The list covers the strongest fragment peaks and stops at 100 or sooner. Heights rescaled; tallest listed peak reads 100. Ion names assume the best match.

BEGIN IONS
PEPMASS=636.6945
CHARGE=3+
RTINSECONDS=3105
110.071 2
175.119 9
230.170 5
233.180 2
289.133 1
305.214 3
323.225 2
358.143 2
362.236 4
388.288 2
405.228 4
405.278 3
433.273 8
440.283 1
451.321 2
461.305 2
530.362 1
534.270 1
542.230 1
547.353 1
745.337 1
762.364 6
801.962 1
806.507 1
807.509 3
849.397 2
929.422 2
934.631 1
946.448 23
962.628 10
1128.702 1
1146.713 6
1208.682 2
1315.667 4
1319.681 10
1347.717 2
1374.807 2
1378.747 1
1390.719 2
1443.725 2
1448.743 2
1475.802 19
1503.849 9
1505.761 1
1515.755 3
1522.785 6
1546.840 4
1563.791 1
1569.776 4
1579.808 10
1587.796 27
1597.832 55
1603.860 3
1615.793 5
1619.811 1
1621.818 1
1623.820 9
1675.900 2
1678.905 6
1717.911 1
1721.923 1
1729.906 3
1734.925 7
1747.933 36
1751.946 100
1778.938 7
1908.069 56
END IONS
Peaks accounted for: 175.12 = y1; 289.13 = y2-NH3; 305.21 = whole tag; 358.14 = int(PME); 362.24 = b1; 405.23 = y3; 405.28 = a2; 433.27 = b2; 534.27 = y4; 542.23 = int(PSPME); 745.34 = y6-NH3; 762.36 = y6; 801.96 = b10++; 849.40 = y7; 929.42 = y8-NH3; 934.63 = a4; 946.45 = y8; 962.63 = b4; 1128.70 = b6-H2O; 1146.71 = b6; 1374.81 = b8; 1378.75 = y9; 1475.80 = y10; 1503.85 = b9; 1546.84 = y11; 1908.07 = precursor
Peptide call: (+304.21)-GAPK(+304.21)PSPMEVMR
Confidence in the match: 0.99
Mods: a TMTpro tag on the N-terminus and a TMTpro tag on K4; Chemical formula: C71[13C]14H144N18[15N]4O22S2; Monoisotopic mass: 1907.0618 Da; Intensity explained: 35%; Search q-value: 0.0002; Measured neutral mass: 1907.062 Da; Order not shown by the fragments: P7-M8

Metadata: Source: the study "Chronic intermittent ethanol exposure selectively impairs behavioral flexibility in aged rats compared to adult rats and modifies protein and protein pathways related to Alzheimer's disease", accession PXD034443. Sample: Rattus norvegicus. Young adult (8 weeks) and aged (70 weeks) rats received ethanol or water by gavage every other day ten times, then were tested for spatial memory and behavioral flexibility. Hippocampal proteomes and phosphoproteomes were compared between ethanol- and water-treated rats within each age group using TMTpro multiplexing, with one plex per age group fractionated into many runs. The sample: material: hippocampus; time: young adult (8 weeks old at start); tmt mix: ethanol gavage and water gavage rats; fraction: 11. Digestion was done with trypsin. The mass spectrometer used for acquisition was Q Exactive HF.